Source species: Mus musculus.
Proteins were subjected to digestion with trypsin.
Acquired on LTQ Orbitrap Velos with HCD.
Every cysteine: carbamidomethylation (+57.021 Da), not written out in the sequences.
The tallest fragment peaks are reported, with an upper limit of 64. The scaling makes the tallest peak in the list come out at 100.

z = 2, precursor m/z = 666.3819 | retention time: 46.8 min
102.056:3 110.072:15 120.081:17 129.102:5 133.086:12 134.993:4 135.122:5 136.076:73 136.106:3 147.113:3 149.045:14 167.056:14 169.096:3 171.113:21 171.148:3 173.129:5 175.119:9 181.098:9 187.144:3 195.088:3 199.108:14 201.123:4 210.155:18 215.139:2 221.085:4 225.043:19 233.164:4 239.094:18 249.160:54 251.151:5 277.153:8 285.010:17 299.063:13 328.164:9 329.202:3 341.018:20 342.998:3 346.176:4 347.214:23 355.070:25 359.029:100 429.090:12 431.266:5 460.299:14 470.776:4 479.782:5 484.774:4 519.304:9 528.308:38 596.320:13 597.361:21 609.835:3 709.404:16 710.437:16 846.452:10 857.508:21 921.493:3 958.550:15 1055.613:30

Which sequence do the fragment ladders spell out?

Precursor (2+) at m/z 666.3819: neutral mass 1330.749 Da.

y series | from C-terminus | start H2O + H+ (19.018):
y 210.155: +191.137 = an unread stretch
y 347.214: +137.059 = H
y 460.299: +113.085 = L/I
y 597.361: +137.062 = H
y 710.437: +113.076 = L/I
y 857.508: +147.071 = F
y 958.550: +101.042 = T
y 1055.613: +97.063 = P
MH+ minus the last y ion: 276.14 = tentatively L/I + Y, order unknown

That gives <276.14>PTFLHLH<191.137>; these steps do not settle the rest. Mass does not tell L from I, so L stands for either.

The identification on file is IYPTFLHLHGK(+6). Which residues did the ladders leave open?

Gap 276.14 -> IY (276.147)
Gap 191.137 -> GK(+6) (191.137)
Its calculated mass is 1330.749 Da, and the precursor gives 1330.749.

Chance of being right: 99%
Identified fragments:
- 110.072: imm H
- 120.081: imm F
- 135.122: y1-H2O
- 136.076: imm Y
- 136.106: y1-NH3
- 171.113: internal PT-CO
- 181.098: internal PT-H2O
- 195.088: internal HG
- 199.108: internal PT
- 210.155: y2
- 249.160: a2
- 251.151: internal LH
- 277.153: b2
- 328.164: internal PTF-H2O
- 329.202: y3-H2O
- 346.176: internal PTF
- 347.214: y3
- 460.299: y4
- 470.776: y8-H2O^2
- 479.782: y8^2
- 519.304: y9-H2O^2
- 528.308: y9^2
- 596.320: internal PTFLH
- 597.361: y5
- 609.835: y10^2
- 709.404: internal PTFLHL
- 710.437: y6
- 857.508: y7
- 958.550: y8
- 1055.613: y9